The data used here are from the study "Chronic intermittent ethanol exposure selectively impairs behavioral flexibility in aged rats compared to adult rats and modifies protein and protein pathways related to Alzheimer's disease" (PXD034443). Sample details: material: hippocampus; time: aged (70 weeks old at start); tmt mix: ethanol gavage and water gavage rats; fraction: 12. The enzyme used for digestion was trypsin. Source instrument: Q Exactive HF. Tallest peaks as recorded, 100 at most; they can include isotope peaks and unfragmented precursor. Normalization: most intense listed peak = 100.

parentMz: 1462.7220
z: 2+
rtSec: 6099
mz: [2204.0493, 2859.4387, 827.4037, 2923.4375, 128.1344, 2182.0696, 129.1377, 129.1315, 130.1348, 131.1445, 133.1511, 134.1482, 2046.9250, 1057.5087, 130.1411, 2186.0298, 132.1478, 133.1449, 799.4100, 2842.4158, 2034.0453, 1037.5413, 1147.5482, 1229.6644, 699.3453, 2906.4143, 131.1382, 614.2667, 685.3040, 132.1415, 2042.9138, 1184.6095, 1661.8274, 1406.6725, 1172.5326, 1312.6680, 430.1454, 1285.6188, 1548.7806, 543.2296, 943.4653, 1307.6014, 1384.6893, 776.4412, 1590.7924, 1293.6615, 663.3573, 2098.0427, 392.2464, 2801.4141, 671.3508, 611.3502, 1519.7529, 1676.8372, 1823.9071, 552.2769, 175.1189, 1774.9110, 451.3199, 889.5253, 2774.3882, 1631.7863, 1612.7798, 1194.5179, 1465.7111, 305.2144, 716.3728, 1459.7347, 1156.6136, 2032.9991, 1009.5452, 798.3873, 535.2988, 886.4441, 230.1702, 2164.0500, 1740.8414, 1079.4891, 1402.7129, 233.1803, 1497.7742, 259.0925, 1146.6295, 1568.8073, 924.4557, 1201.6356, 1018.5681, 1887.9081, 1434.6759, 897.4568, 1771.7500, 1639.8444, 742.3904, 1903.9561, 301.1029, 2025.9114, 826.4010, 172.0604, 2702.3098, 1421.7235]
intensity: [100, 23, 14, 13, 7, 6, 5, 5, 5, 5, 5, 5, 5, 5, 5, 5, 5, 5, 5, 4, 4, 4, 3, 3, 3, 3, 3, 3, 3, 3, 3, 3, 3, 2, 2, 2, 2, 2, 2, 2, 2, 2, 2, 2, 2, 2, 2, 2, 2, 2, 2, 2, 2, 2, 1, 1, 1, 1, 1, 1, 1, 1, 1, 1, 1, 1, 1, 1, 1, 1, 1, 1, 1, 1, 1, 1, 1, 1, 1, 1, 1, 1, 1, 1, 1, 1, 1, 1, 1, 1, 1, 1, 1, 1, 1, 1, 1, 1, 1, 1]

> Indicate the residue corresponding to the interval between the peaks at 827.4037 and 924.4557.
Between the peaks lies a gap of 97.0520, matching proline (P), for which the residue mass is 97.0528.

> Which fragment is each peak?
175.1189	y1 +R
535.2988	y4 +NFV
663.3573	y5 +Q
776.4412	y6 +I
889.5253	y7 +I
1018.5681	y8 +E
1146.6295	y9 +Q
1293.6615	y10 +M[Oxidation]
1465.7111	y12 +GD
1612.7798	y13 +F
1740.8414	y14 +Q
1887.9081	y15 +F
2098.0427	y17 +PL
392.2464	b1 +[TMTpro]-S
552.2769	b2 +C[Carbamidomethyl]
699.3453	b3 +F
827.4037	b4 +Q
924.4557	b5 +P
1037.5413	b6 +L
1184.6095	b7 +F
1312.6680	b8 +Q
1459.7347	b9 +F
1631.7863	b11 +GD
1229.6644	y10-CH4SO
1548.7806	y13-CH4SO
798.3873	y13-NH3++
1676.8372	y14-CH4SO
1823.9071	y15-CH4SO
2034.0453	y17-CH4SO
671.3508	a3
799.4100	a4
1009.5452	a6
1156.6136	a7
305.2144	whole tag
128.1344	reporter ion
129.1315	reporter ion
129.1377	reporter ion
130.1348	reporter ion
130.1411	reporter ion
131.1382	reporter ion
131.1445	reporter ion
132.1415	reporter ion
132.1478	reporter ion
133.1449	reporter ion
133.1511	reporter ion
134.1482	reporter ion

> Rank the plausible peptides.
[TMTpro]-SC[Carbamidomethyl]FQPLFQFGDM[Oxidation]QEIIQNFVR, 0.99

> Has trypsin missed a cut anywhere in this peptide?
No missed cleavages.